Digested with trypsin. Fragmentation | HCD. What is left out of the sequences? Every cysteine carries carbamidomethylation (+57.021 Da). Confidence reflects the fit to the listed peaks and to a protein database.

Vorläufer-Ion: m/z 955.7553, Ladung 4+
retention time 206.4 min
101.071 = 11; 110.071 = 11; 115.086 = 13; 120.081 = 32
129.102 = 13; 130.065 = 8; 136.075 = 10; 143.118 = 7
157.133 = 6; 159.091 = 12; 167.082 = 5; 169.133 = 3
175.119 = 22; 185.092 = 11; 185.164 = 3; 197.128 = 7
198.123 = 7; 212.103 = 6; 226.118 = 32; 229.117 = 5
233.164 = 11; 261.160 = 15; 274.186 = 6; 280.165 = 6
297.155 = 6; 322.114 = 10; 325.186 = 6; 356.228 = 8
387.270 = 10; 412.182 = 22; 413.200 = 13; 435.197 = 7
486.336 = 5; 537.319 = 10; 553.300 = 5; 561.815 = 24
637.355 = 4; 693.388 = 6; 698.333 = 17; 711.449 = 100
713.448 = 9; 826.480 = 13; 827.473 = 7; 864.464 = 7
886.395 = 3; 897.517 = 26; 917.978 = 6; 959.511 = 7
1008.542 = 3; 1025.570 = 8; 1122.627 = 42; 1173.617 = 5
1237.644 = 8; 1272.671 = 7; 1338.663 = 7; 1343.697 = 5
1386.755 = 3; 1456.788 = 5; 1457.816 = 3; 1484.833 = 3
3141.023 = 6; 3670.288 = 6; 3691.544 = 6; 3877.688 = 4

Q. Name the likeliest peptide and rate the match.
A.
* FLLGRKEEEAVLVGGEWSPSLDGLDPQADPQVLVR - 99%

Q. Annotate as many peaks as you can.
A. 101.07 (imm. Q), 120.08 (imm. F), 159.09 (imm. W), 167.08 (internal-SP-H2O), 175.12 (y(1)), 185.09 (internal-SP), 198.12 (internal-PQ-CO), 226.12 (internal-PQ), 229.12 (internal-LD), 233.16 (a(2)), 261.16 (b(2)), 274.19 (y(2)), 297.16 (internal-PQA), 325.19 (b(8)^3+), 356.23 (y(6)^2+), 387.27 (y(3)), 412.18 (internal-DPQA), 413.20 (internal-PSLD), 486.34 (y(4)), 553.30 (y(10)-NH3^2+), 561.82 (y(10)^2+), 693.39 (b(12)^2+), 711.45 (y(6)), 826.48 (y(7)), 827.47 (b(7)-NH3), 864.46 (b(16)^2+), 897.52 (y(8)), 1008.54 (y(9)-NH3), 1025.57 (y(9)), 1122.63 (y(10)), 1173.62 (b(10)), 1237.64 (y(11)), 1272.67 (b(11)), 1484.83 (b(13))

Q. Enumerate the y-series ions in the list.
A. y1, y2, y3, y4, y6, y7, y8, y9, y10 and y11.

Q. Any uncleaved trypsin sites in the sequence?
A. Cleavage was missed after R5 and K6, for a total of 2.

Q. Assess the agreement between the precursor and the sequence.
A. A theoretical m/z of 955.7534 puts the error at +2.0 ppm.

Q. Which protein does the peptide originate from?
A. Cell cycle and apoptosis regulator protein 2 (CCAR2, Q8N163), residues 348 to 382.